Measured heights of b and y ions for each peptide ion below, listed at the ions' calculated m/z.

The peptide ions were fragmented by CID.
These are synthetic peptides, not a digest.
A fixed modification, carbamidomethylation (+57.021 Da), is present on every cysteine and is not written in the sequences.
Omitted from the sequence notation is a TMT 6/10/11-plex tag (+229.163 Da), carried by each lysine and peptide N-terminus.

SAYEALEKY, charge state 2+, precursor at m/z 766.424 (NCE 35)
• 317.20 — 110 = b1
• 388.24 — 170 = b2
• 539.34 — 460 = y2
• 551.30 — 190 = b3
• 668.38 — 240 = y3
• 675.89 — 1000 = b8^2+
• 680.35 — 430 = b4
• 751.38 — 260 = b5
• 781.47 — 170 = y4
• 852.50 — 370 = y5
• 864.47 — 230 = b6
• 981.55 — 210 = y6
• 993.51 — 350 = b7
• 1144.61 — 210 = y7
• 1215.65 — 140 = y8

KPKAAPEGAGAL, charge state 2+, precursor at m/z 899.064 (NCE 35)
• 587.43 — 540 = b1
• 614.31 — 180 = y7
• 640.94 — 40 = b6^2+
• 685.35 — 50 = y8
• 705.46 — 690 = b7^2+
• 733.97 — 290 = b8^2+
• 769.49 — 510 = b9^2+
• 798.00 — 630 = b10^2+
• 833.52 — 1000 = b11^2+
• 1041.74 — 50 = b3
• 1112.78 — 110 = b4
• 1113.65 — 50 = y10
• 1183.81 — 310 = b5
• 1210.70 — 620 = y11
• 1409.91 — 10 = b7

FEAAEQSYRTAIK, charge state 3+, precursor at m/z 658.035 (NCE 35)
• 376.28 — 567 = y1
• 377.24 — 233 = b1
• 489.36 — 400 = y2
• 490.81 — 200 = y6^2+
• 506.28 — 433 = b2
• 534.32 — 67 = y7^2+
• 560.40 — 333 = y3
• 577.32 — 267 = b3
• 598.35 — 1000 = y8^2+
• 648.36 — 433 = b4
• 661.44 — 133 = y4
• 662.87 — 100 = y9^2+
• 698.39 — 267 = y10^2+
• 706.85 — 100 = b10^2+
• 733.91 — 833 = y11^2+
• 742.37 — 133 = b11^2+
• 777.40 — 833 = b5
• 798.43 — 333 = y12^2+
• 798.91 — 700 = b12^2+
• 905.46 — 200 = b6
• 992.49 — 133 = b7
• 1155.55 — 33 = b8

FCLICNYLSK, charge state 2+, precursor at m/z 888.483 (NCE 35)
• 376.28 — 260 = y1
• 377.24 — 260 = b1
• 463.31 — 470 = y2
• 537.27 — 30 = b2
• 576.39 — 30 = y3
• 650.35 — 690 = b3
• 700.37 — 20 = y9^2+
• 739.46 — 280 = y4
• 763.44 — 740 = b4
• 853.50 — 340 = y5
• 923.47 — 220 = b5
• 1013.53 — 1000 = y6
• 1037.51 — 280 = b6
• 1126.61 — 500 = y7
• 1200.57 — 340 = b7
• 1239.70 — 260 = y8
• 1313.66 — 380 = b8
• 1399.73 — 410 = y9
• 1400.69 — 410 = b9

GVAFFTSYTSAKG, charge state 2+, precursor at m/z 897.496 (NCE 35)
• 287.19 — 120 = b1
• 386.26 — 290 = b2
• 433.30 — 170 = y2
• 457.30 — 400 = b3
• 504.33 — 120 = y3
• 591.37 — 230 = y4
• 604.37 — 480 = b4
• 692.41 — 330 = y5
• 751.43 — 380 = b5
• 754.40 — 20 = y12^2+
• 852.48 — 260 = b6
• 855.48 — 270 = y6
• 859.98 — 1000 = b12^2+
• 939.51 — 190 = b7
• 942.51 — 350 = y7
• 1043.56 — 550 = y8
• 1102.58 — 100 = b8
• 1190.63 — 440 = y9
• 1203.62 — 130 = b9
• 1290.66 — 50 = b10
• 1337.69 — 240 = y10
• 1361.69 — 60 = b11
• 1408.73 — 270 = y11
• 1507.80 — 30 = y12

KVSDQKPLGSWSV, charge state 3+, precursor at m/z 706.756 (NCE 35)
• 294.22 — 50 = b1^2+
• 343.75 — 70 = b2^2+
• 387.27 — 90 = b3^2+
• 391.20 — 20 = y3
• 444.78 — 1000 = b4^2+
• 508.81 — 50 = b5^2+
• 535.25 — 20 = y5
• 587.43 — 120 = b1
• 615.86 — 30 = y9^2+
• 648.34 — 140 = y6
• 673.37 — 460 = y10^2+
• 687.44 — 740 = b6^2+
• 735.97 — 60 = b7^2+
• 745.39 — 240 = y7
• 766.42 — 40 = y12^2+
• 773.53 — 30 = b3
• 792.51 — 220 = b8^2+
• 821.02 — 200 = b9^2+
• 864.53 — 320 = b10^2+
• 888.56 — 180 = b4
• 957.57 — 170 = b11^2+
• 1001.09 — 50 = b12^2+
• 1016.61 — 60 = b5
• 1102.65 — 50 = y8
• 1230.70 — 190 = y9
• 1345.73 — 10 = y10
• 1432.76 — 20 = y11

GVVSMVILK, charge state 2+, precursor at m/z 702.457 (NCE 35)
• 287.19 — 280 = b1
• 376.28 — 910 = y1
• 386.26 — 590 = b2
• 416.78 — 20 = y5^2+
• 460.30 — 30 = y6^2+
• 485.33 — 500 = b3
• 489.36 — 1000 = y2
• 509.83 — 20 = y7^2+
• 559.36 — 30 = y8^2+
• 572.36 — 650 = b4
• 602.44 — 760 = y3
• 703.40 — 30 = b5
• 802.47 — 900 = b6
• 832.55 — 300 = y5
• 915.55 — 780 = b7
• 919.58 — 780 = y6
• 1018.65 — 610 = y7
• 1028.64 — 470 = b8
• 1117.72 — 90 = y8

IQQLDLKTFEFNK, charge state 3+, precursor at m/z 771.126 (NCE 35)
• 343.25 — 50 = b1
• 376.28 — 40 = y1
• 471.31 — 50 = b2
• 490.32 — 40 = y2
• 599.37 — 40 = b3
• 637.39 — 130 = y3
• 649.42 — 150 = b7^2+
• 686.41 — 80 = y7^2+
• 699.94 — 90 = b8^2+
• 712.46 — 30 = b4
• 742.95 — 1000 = y8^2+
• 766.43 — 20 = y4
• 800.46 — 50 = y9^2+
• 827.48 — 440 = b5
• 838.00 — 240 = b10^2+
• 857.00 — 60 = y10^2+
• 911.53 — 30 = b11^2+
• 913.50 — 100 = y5
• 921.03 — 70 = y11^2+
• 940.57 — 20 = b6
• 968.55 — 100 = b12^2+
• 985.06 — 180 = y12^2+
• 1014.55 — 80 = y6

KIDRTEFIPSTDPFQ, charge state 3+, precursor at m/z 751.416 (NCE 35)
• 391.20 — 50 = y3
• 408.27 — 40 = b3^2+
• 506.22 — 10 = y4
• 587.43 — 10 = b1
• 601.37 — 30 = b6^2+
• 607.27 — 10 = y5
• 674.90 — 60 = b7^2+
• 694.30 — 110 = y6
• 719.35 — 50 = y12^2+
• 731.45 — 400 = b8^2+
• 779.97 — 20 = b9^2+
• 791.36 — 80 = y7
• 815.54 — 20 = b3
• 823.49 — 40 = b10^2+
• 874.01 — 70 = b11^2+
• 904.44 — 10 = y8
• 931.52 — 1000 = b12^2+
• 980.05 — 40 = b13^2+
• 1053.59 — 180 = b14^2+

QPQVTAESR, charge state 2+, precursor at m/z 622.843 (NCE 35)
• 262.15 — 310 = y2
• 331.68 — 20 = y6^2+
• 358.23 — 540 = b1
• 444.23 — 20 = y8^2+
• 462.23 — 20 = y4
• 563.28 — 40 = y5
• 583.34 — 50 = b3
• 662.35 — 30 = y6
• 682.41 — 80 = b4
• 783.46 — 60 = b5
• 790.41 — 10 = y7
• 854.49 — 60 = b6
• 887.46 — 1000 = y8
• 983.54 — 480 = b7
• 1070.57 — 60 = b8

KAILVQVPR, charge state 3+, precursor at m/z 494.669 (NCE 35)
• 175.12 — 70 = y1
• 186.12 — 10 = y3^2+
• 272.17 — 90 = y2
• 294.22 — 190 = b1^2+
• 299.69 — 20 = y5^2+
• 329.74 — 400 = b2^2+
• 356.23 — 20 = y6^2+
• 371.24 — 120 = y3
• 386.28 — 990 = b3^2+
• 412.77 — 10 = y7^2+
• 442.82 — 1000 = b4^2+
• 448.29 — 20 = y8^2+
• 499.30 — 70 = y4
• 556.38 — 790 = b6^2+
• 587.43 — 20 = b1
• 598.37 — 260 = y5
• 605.92 — 730 = b7^2+
• 654.44 — 120 = b8^2+
• 711.45 — 440 = y6
• 824.54 — 90 = y7
• 884.63 — 20 = b4
• 895.57 — 100 = y8
• 983.70 — 20 = b5
• 1210.83 — 10 = b7